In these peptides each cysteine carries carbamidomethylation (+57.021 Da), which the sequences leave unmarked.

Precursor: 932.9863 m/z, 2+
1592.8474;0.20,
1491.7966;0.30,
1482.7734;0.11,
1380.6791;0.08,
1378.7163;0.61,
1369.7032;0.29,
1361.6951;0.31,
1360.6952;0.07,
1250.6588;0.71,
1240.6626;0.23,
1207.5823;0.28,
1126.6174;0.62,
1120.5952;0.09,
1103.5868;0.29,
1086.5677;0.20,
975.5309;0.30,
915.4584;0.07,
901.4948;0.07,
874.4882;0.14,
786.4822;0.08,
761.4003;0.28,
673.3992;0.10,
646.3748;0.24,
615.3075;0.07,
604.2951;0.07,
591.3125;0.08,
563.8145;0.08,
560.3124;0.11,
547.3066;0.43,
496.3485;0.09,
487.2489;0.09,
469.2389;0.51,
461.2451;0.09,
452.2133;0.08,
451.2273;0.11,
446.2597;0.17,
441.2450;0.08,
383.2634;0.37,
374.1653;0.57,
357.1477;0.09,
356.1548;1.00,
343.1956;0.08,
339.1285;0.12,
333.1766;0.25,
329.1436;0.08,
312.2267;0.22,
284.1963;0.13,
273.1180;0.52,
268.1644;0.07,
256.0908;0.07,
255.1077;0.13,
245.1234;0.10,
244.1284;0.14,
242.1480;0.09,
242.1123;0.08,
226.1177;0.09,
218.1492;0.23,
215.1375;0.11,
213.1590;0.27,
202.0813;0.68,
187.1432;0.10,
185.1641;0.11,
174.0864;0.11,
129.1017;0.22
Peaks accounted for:
218.15	y2
333.18	y3
446.26	y4
547.31	y5
646.37	y6
761.40	y7
874.49	y8
975.53	y9
1103.59	y10
1250.66	y11
1378.72	y12
1491.80	y13
1592.85	y14
202.08	b2
273.12	b3
374.17	b4
487.25	b5
615.31	b6
1360.70	y12-H2O
1361.70	y12-NH3
255.11	b3-H2O
256.09	b3-NH3
356.15	b4-H2O
469.24	b5-H2O
174.09	a2
245.12	a3
187.14	int. TI-CO
215.14	int. TI
242.15	int. IQ
244.13	int. DK
343.20	int. TIQ
First choice: NSATIQFQTLDVTLDKA [0.99]
Mods: none
Bond coverage: 14 of 16
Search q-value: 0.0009
Source protein: Uncharacterized protein (MARPO_0112s0050, A0A2R6WC40)
Taxon: Marchantia polymorpha
Neutral mass: 1863.958 Da
Peptide ends: one end was not made by the enzyme
Stretches of unproven order: N1-S2, K16-A17

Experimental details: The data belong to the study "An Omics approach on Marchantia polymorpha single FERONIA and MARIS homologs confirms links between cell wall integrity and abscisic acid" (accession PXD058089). Derived from Marchantia polymorpha. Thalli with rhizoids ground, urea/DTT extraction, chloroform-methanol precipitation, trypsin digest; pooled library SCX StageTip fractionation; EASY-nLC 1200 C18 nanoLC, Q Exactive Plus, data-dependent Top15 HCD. Recorded for this sample: run type: fraction series; material: thallus with rhizoids; pooled conditions: Tak-1, Tak-2, Mpfer-1, Mpmri-1; extract: strong cation exchange fractionation; fraction: SCX fraction 5. Proteolysis: trypsin. Acquisition details: instrument Q Exactive Plus, fragmentation HCD.